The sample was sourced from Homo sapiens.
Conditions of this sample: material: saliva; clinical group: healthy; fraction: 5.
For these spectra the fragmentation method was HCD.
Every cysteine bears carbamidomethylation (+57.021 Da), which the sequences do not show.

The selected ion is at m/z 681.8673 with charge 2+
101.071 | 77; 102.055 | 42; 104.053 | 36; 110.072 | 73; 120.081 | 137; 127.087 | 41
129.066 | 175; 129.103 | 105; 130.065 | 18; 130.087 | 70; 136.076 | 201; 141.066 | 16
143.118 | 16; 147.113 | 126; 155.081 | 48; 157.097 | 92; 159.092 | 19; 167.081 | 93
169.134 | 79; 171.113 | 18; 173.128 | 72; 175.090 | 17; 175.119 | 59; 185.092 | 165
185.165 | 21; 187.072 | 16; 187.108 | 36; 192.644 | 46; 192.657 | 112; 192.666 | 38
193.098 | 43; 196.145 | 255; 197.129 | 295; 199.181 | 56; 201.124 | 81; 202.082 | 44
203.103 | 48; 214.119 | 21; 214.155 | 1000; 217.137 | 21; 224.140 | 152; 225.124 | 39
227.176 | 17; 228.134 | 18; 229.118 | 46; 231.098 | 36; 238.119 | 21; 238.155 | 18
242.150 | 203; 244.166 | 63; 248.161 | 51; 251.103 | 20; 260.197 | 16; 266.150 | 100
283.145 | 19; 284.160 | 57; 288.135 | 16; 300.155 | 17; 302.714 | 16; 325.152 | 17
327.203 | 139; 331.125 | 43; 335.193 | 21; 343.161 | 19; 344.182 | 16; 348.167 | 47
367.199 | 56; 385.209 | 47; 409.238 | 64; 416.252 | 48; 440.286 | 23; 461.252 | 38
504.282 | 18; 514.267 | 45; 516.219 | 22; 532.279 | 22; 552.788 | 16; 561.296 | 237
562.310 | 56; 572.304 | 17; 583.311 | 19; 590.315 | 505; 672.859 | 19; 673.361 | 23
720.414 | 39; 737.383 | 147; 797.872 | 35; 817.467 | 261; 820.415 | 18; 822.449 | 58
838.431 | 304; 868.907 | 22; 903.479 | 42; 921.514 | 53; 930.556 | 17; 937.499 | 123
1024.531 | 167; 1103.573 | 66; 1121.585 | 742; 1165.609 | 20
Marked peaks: a1 (101.071), F immonium (120.081), y1-H2O (129.103), y1-NH3 (130.087), y1 (147.113), PS-CO internal (157.097), PS-H2O internal (167.081), VT-CO internal (173.128), PS internal (185.092), SV internal (187.108), VT internal (201.124), a2 (214.155), b2-H2O (224.140), b2-NH3 (225.124), b2 (242.150), y2 (248.161), PSV-H2O internal (266.150), PSV internal (284.160), y3 (335.193), PSAS internal (343.161), PSVT internal (385.209), PSVTF internal (532.279), y11-NH3++ (552.788), y11++ (561.296), y6-H2O (572.304), y6 (590.315), prec-H2O++ (672.859), prec-H2O++ isotope (673.361), y7 (737.383), y8-H2O (820.415), y8 (838.431), y9 (937.499), y10 (1024.531), y11-H2O (1103.573), y11 (1121.585)
Candidates, best first:
* QIPSVTFPSASTK: secure, 99%
Modifications: none
Mass error: +0.7 ppm
Share of listed intensity explained: 60%
Bonds covered: 9 of 12
Observed mass: 1361.720 Da
Stretches of unproven order: Q1-I2, P8-A10